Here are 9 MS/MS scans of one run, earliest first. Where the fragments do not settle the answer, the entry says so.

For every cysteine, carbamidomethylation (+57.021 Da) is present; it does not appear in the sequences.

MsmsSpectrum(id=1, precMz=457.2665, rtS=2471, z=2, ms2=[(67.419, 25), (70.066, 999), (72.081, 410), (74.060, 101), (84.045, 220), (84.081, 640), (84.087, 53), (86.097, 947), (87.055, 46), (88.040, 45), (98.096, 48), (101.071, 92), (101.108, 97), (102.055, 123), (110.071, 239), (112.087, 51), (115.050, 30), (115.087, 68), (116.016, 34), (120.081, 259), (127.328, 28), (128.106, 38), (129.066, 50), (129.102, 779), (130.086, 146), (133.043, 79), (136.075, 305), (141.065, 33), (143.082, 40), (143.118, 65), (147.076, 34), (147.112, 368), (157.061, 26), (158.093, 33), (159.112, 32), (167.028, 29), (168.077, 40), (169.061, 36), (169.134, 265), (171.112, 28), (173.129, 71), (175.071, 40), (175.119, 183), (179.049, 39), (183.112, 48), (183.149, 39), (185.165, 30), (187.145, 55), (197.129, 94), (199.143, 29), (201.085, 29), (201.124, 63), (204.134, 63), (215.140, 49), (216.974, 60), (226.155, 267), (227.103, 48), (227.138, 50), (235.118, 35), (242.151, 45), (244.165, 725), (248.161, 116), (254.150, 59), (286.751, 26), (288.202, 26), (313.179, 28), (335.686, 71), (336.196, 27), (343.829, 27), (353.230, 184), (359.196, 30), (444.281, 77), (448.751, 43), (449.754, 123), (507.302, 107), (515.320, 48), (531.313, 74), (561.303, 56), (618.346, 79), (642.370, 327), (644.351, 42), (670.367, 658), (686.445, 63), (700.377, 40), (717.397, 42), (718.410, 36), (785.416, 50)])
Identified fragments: 147.112 = y1, 244.165 = y2, 561.303 = y5, 717.397 = y6, 197.129 = b2, 353.230 = b3, 507.302 = b5, 670.367 = b6, 335.686 = b6++, 129.102 = y1-H2O, 130.086 = y1-NH3, 226.155 = y2-H2O, 227.138 = y2-NH3, 700.377 = y6-NH3, 169.134 = a2, 642.370 = a6, 448.751 = parent-NH3++, 70.066 = imm P, 72.081 = imm V, 84.081 = imm K-NH3, 101.108 = imm K, 112.087 = imm R-NH3, 136.075 = imm Y
Call: [+26.0157]-AVRPGYPK
How sure: likely
Precursor neutral mass: 912.518 Da

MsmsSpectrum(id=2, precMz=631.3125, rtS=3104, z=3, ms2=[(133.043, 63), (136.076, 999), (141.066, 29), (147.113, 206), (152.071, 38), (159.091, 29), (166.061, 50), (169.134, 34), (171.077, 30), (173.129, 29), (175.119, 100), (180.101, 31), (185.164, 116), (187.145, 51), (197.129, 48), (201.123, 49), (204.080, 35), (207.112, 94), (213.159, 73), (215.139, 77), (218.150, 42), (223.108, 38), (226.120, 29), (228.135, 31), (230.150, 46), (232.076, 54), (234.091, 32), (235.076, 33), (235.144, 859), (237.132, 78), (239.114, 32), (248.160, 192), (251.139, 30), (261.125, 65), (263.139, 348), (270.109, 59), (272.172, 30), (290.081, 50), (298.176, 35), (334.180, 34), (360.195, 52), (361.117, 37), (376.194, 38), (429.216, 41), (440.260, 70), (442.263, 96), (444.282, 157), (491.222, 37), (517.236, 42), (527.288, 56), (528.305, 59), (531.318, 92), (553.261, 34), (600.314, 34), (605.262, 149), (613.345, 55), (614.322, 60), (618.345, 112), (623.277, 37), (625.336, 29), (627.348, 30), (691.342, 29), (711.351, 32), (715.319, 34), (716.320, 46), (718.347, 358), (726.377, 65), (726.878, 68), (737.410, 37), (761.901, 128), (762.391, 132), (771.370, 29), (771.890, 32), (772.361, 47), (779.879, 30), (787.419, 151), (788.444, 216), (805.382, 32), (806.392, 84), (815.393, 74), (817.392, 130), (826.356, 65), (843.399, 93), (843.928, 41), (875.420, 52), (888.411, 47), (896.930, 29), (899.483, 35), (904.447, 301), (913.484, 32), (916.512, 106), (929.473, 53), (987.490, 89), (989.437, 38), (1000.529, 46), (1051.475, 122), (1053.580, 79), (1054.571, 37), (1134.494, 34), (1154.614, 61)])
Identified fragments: nothing assigned
Call: no peptide assigned
Precursor neutral mass: 1890.916 Da

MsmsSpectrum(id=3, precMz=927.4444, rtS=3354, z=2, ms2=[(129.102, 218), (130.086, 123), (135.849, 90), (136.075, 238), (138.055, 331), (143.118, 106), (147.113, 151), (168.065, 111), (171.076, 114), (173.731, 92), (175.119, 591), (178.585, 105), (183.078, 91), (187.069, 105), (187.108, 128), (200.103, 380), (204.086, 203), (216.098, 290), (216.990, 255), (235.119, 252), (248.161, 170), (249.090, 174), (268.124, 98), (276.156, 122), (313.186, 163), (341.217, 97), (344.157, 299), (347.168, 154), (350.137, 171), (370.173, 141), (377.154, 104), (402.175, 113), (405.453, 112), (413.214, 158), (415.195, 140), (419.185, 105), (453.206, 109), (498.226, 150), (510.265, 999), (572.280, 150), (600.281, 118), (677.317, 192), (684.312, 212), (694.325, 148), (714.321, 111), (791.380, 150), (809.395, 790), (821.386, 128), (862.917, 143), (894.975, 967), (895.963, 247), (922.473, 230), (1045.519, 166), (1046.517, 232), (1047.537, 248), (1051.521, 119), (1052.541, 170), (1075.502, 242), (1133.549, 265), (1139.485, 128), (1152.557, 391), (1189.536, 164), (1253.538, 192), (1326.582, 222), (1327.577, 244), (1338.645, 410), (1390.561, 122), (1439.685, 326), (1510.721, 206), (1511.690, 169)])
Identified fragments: 147.113 = y1, 276.156 = y2, 413.214 = y3, 510.265 = y4, 809.395 = y6, 922.473 = y7, 1051.521 = y8, 1152.557 = y9, 1338.645 = y10, 1439.685 = y11, 1510.721 = y12, 216.098 = b3, 344.157 = b4, 415.195 = b5, 129.102 = y1-H2O, 130.086 = y1-NH3, 694.325 = y5-H2O, 791.380 = y6-H2O, 498.226 = b6-H2O, 684.312 = b7-H2O, 1327.577 = b12-NH3
Call: SGAQATWTELPW[+15.9949]PHEK
How sure: possible
Other contenders: SGAQATWTELP[+15.9949]WPHEK (unlikely)
The doubt is over which residue is modified.
Precursor neutral mass: 1852.874 Da

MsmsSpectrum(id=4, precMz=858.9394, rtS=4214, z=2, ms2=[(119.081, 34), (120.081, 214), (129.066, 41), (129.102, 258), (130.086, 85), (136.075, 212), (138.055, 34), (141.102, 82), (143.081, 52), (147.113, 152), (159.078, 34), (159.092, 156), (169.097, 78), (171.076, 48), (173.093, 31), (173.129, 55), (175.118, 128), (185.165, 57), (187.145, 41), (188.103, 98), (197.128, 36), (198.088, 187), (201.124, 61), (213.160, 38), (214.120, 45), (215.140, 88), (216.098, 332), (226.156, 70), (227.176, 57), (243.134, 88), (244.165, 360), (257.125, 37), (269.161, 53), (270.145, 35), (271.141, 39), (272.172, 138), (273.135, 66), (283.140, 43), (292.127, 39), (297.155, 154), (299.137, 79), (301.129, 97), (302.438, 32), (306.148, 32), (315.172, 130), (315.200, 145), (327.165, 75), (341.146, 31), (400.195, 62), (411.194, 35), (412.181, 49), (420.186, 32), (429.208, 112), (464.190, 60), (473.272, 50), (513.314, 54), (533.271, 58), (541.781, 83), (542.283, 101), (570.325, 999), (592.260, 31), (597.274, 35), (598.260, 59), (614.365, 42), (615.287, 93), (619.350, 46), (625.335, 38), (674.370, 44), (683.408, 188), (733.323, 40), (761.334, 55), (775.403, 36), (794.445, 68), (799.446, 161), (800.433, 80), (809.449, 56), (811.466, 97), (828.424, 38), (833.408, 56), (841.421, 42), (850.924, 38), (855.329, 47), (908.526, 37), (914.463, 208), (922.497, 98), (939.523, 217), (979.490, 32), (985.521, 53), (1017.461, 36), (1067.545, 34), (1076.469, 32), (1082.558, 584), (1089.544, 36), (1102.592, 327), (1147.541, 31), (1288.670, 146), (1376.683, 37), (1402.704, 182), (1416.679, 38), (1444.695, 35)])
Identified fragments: 147.113 = y1, 244.165 = y2, 315.200 = y3, 473.272 = y5, 570.325 = y6, 683.408 = y7, 811.466 = y8, 939.523 = y9, 1102.592 = y10, 1288.670 = y11, 1402.704 = y12, 216.098 = b2, 429.208 = b4, 615.287 = b5, 1147.541 = b9, 129.102 = y1-H2O, 130.086 = y1-NH3, 226.156 = y2-H2O, 794.445 = y8-NH3, 922.497 = y9-NH3, 198.088 = b2-H2O, 297.155 = b3-H2O, 411.194 = b4-H2O, 412.181 = b4-NH3, 597.274 = b5-H2O, 598.260 = b5-NH3, 761.334 = b6-NH3, 188.103 = a2, 141.102 = int(AP-CO), 169.097 = int(AP), 173.093 = int(TA), 173.129 = int(TV-CO), 201.124 = int(TV), 214.120 = int(VN), 257.125 = int(QQ), 270.145 = int(TAP), 273.135 = int(NW-CO), 292.127 = int(YQ), 301.129 = int(NW), 327.165 = int(PGTA), 400.195 = int(VNW), 420.186 = int(YQQ), 464.190 = int(NWY), 533.271 = int(YQQL), 136.075 = imm Y, 159.092 = imm W
Call: NTVNWYQQLPGTAPK
How sure: confident
Mods: none
Elemental formula: C78H117N21O23
Precursor mass error: +0.7 ppm
Intensity explained: 61%
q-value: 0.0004
Source protein: Immunoglobulin lambda variable 1-44 (IGLV1-44, P01699)
Precursor neutral mass: 1715.864 Da

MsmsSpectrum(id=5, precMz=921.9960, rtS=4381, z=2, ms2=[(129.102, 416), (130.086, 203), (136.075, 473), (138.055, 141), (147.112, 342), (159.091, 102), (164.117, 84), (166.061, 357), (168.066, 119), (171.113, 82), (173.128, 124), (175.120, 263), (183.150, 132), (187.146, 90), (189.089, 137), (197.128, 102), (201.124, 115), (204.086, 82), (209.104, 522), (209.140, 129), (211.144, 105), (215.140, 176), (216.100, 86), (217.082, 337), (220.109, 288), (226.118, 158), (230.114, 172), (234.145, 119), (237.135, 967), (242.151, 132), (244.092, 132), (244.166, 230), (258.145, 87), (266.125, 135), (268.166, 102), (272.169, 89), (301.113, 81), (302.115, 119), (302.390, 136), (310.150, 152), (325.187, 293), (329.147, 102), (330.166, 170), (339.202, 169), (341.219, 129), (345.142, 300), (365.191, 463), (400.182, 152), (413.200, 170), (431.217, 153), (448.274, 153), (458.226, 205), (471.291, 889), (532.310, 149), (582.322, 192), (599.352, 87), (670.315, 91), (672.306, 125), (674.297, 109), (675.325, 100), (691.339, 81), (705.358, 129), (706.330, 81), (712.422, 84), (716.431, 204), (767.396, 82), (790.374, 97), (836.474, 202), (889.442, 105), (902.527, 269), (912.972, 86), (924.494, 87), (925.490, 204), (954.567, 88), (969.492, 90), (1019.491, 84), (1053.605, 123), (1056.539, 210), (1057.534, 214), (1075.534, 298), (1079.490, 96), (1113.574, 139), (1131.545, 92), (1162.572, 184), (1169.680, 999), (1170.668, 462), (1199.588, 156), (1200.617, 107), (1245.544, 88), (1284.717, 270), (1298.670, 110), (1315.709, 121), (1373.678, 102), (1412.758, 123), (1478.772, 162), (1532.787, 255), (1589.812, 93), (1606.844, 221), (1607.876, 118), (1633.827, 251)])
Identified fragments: 147.112 = y1, 471.291 = y5, 599.352 = y6, 712.422 = y7, 954.567 = y9, 1315.709 = y12, 1478.772 = y13, 1606.844 = y14, 237.135 = b2, 365.191 = b3, 675.325 = b5, 1131.545 = b9, 129.102 = y1-H2O, 130.086 = y1-NH3, 582.322 = y6-NH3, 1589.812 = y14-NH3, 209.140 = a2, 912.972 = parent-H2O++, 226.118 = int(PGA), 325.187 = int(PGAV), 339.202 = int(IQP), 136.075 = imm Y
Call: VHQYFN[+0.9840]VELIQPGAVK
How sure: probable
Mods: deamidation on N6
Elemental formula: C86H131N21O24
Precursor mass error: +5.3 ppm
Intensity explained: 31%
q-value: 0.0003
Source protein: Complement C3 (C3, P01024)
Precursor neutral mass: 1841.977 Da

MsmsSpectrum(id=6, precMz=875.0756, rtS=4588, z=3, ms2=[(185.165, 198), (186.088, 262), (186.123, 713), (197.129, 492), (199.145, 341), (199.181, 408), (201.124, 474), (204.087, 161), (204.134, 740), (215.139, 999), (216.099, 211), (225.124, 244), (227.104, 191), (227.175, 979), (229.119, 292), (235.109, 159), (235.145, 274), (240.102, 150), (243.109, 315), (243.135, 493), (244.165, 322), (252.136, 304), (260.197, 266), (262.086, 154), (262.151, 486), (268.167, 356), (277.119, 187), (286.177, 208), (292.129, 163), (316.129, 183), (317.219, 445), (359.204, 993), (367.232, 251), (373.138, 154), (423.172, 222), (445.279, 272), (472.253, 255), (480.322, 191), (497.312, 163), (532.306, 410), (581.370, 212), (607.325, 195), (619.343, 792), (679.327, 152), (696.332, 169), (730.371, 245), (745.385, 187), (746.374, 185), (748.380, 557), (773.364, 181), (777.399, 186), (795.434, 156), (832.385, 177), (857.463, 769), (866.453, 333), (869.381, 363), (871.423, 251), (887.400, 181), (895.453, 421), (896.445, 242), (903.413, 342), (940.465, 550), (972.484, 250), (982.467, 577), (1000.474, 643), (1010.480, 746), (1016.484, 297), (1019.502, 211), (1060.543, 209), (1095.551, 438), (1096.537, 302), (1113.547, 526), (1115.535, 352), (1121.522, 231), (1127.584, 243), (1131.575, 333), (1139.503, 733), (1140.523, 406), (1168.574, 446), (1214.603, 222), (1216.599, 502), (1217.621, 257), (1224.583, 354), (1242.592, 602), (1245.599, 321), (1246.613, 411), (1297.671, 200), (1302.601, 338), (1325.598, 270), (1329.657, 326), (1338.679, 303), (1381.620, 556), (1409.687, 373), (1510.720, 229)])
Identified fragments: 260.197 = y2, 317.219 = y3, 445.279 = y5, 532.306 = y6, 619.343 = y7, 748.380 = y8, 895.453 = y9, 1010.480 = y10, 1139.503 = y11, 1381.620 = y14, 243.135 = b2, 887.400 = b7, 1000.474 = b8, 1113.547 = b9, 1242.592 = b10, 730.371 = y8-H2O, 1121.522 = y11-H2O, 225.124 = b2-H2O, 869.381 = b7-H2O, 982.467 = b8-H2O, 1095.551 = b9-H2O, 1096.537 = b9-NH3, 1224.583 = b10-H2O, 215.139 = a2, 972.484 = a8, 1214.603 = a10, 186.088 = int(GAG), 216.099 = int(SGA), 243.109 = int(GGQ), 373.138 = int(QED)
Call: EIETYHNLLEGGQEDFESSGAGKI
How sure: confident
Mods: none
Elemental formula: C113H171N29O43
Precursor mass error: -1.4 ppm
Intensity explained: 39%
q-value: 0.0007
Source protein: Keratin, type I cytoskeletal 9 (KRT9, P35527)
Precursor neutral mass: 2622.205 Da

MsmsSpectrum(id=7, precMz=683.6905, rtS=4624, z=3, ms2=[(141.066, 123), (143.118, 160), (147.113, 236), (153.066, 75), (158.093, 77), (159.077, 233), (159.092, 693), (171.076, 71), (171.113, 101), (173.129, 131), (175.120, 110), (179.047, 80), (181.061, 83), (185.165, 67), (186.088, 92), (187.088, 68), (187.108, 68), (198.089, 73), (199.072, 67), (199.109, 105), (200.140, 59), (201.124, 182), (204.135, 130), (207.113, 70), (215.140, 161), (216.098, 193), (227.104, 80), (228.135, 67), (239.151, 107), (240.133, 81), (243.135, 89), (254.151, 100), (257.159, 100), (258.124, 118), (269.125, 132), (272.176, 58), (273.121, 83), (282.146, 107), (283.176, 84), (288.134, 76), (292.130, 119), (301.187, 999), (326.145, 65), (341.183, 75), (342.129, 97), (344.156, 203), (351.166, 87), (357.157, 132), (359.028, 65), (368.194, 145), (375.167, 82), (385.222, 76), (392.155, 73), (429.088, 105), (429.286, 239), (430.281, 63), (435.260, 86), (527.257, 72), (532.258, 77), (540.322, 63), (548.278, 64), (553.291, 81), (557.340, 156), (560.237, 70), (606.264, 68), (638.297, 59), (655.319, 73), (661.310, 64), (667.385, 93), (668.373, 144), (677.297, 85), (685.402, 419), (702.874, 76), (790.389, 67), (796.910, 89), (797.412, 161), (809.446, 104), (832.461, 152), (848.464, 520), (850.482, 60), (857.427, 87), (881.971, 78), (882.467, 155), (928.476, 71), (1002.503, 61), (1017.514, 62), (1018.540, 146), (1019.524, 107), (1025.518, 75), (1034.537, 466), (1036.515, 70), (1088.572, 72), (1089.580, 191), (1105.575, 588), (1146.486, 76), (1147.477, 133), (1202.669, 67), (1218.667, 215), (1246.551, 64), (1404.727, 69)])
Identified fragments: 147.113 = y1, 204.135 = y2, 301.187 = y3, 429.286 = y4, 557.340 = y5, 685.402 = y6, 848.464 = y7, 1034.537 = y8, 159.077 = b2, 344.156 = b4, 187.108 = y2-NH3, 283.176 = y3-H2O, 668.373 = y6-NH3, 1017.514 = y8-NH3, 141.066 = b2-H2O, 269.125 = b3-H2O, 326.145 = b4-H2O, 273.121 = int(SQG), 385.222 = int(QQK), 606.264 = int(WYQQ), 159.092 = imm W
Call: ASQGIRNDLGWYQQKPGK selected as M+3
How sure: probable
Other contenders: ASQGIRN[+0.9840]DLGWYQQKPGK selected as M+2 (unlikely)
Either deamidation, or the instrument picked a heavier isotope.
Mods: none
Elemental formula: C90H140N28O27
Intensity explained: 39%
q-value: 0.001
Precursor neutral mass: 2048.050 Da (M+3 peak)

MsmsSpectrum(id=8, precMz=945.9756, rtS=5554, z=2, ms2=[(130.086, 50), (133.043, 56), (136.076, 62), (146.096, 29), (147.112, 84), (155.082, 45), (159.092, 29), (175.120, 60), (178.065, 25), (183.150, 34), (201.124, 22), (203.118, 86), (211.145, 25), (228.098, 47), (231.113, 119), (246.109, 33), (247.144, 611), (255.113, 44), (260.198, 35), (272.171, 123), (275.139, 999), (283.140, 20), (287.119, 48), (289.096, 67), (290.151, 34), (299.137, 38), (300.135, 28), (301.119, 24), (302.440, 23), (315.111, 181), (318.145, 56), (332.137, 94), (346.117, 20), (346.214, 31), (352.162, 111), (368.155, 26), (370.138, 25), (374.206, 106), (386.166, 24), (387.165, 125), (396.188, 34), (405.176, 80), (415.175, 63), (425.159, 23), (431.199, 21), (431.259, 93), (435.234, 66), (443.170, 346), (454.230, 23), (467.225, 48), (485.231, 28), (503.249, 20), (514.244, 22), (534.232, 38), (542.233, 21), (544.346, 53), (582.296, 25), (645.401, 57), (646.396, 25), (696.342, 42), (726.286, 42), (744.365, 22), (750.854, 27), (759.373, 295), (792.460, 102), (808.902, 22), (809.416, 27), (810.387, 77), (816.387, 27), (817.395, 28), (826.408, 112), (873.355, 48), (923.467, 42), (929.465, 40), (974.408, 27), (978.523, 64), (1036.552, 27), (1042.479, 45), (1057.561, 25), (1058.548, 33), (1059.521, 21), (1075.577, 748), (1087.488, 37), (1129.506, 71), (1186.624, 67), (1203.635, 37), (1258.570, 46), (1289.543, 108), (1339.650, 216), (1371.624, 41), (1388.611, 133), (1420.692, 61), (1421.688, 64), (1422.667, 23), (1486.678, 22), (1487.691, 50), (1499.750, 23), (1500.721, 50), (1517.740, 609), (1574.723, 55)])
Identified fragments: 147.112 = y1, 260.198 = y2, 431.259 = y4, 544.346 = y5, 645.401 = y6, 792.460 = y7, 978.523 = y9, 1075.577 = y10, 1203.635 = y11, 1420.692 = y13, 759.373 = y14++, 808.902 = y15++, 275.139 = b2, 374.206 = b3, 130.086 = y1-NH3, 1057.561 = y10-H2O, 1058.548 = y10-NH3, 1186.624 = y11-NH3, 1499.750 = y14-H2O, 1500.721 = y14-NH3, 750.854 = y14-NH3++, 247.144 = a2, 346.214 = a3, 155.082 = int(PG), 283.140 = int(QPG), 289.096 = int(CQ), 315.111 = int(PGC), 346.117 = int(GCQ), 443.170 = int(PGCQ), 133.043 = imm C(cam), 1421.688 = y13 isotope
Call: [+26.0157]-TFVPGCQPGEFTLGNIK
How sure: probable
Mods: an acetaldehyde adduct on the N-terminus
Precursor mass error: +1.1 ppm
Intensity explained: 53%
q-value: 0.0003
Source protein: Neutrophil gelatinase-associated lipocalin (LCN2, P80188)
Precursor neutral mass: 1889.937 Da

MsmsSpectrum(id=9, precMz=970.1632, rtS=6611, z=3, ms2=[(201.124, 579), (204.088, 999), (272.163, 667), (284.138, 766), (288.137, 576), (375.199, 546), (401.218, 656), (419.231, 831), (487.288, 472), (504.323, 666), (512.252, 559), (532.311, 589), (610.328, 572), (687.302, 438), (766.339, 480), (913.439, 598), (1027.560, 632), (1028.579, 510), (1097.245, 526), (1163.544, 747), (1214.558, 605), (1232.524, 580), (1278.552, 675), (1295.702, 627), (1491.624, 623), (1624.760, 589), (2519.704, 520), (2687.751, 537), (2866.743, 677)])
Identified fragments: 375.199 = y3, 512.252 = y4, 1163.544 = y10, 1278.552 = y11, 272.163 = b3, 419.231 = b4, 532.311 = b5, 1214.558 = y11-CH4SO, 401.218 = b4-H2O, 504.323 = a5
Call: LGTFILLFNPWLNVDSVFM[+15.9949]GNHAER selected as M+2
How sure: probable
Mods: oxidation on M19
Elemental formula: C135H200N34O36S
Intensity explained: 37%
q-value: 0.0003
Source protein: Protein-glutamine gamma-glutamyltransferase E (TGM3, Q08188)
Precursor neutral mass: 2907.468 Da (M+2 peak)

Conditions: The sample originates from Homo sapiens. Sample details: material: wound fluid; clinical group: fingertip amputation wound; treatment: silicone finger cap. Digestion enzyme: trypsin. Recorded on Q Exactive HF.